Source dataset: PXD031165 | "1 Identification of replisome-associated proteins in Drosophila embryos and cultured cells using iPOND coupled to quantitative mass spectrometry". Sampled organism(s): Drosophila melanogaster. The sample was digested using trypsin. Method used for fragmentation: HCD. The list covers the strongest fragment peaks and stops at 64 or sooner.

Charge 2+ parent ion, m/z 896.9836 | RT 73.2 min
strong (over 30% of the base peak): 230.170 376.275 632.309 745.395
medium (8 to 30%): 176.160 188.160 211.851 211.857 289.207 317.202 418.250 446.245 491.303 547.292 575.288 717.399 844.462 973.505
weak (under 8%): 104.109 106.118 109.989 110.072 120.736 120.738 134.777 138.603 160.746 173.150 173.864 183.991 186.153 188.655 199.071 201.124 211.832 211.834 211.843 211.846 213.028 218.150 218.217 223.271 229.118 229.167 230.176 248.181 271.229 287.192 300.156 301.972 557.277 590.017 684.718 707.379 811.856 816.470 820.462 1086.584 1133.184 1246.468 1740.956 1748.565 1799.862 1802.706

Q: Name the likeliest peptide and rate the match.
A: [+229.1629]-SEEGLVEISEDK[+229.1629] (high, 99%)

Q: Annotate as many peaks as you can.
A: 376.275 y1 | 491.303 y2 | 707.379 y4 | 820.462 y5 | 317.202 b1 | 446.245 b2 | 575.288 b3 | 632.309 b4 | 745.395 b5 | 844.462 b6 | 973.505 b7 | 1086.584 b8 | 557.277 b3-H2O | 289.207 a1 | 418.250 a2 | 547.292 a3 | 717.399 a5 | 816.470 a6 | 201.124 internal IS | 229.118 internal VE | 300.156 internal EGL | 230.170 intact tag

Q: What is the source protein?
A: La protein homolog (La, P40796), residues 113 to 124.

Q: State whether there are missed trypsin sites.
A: It has none.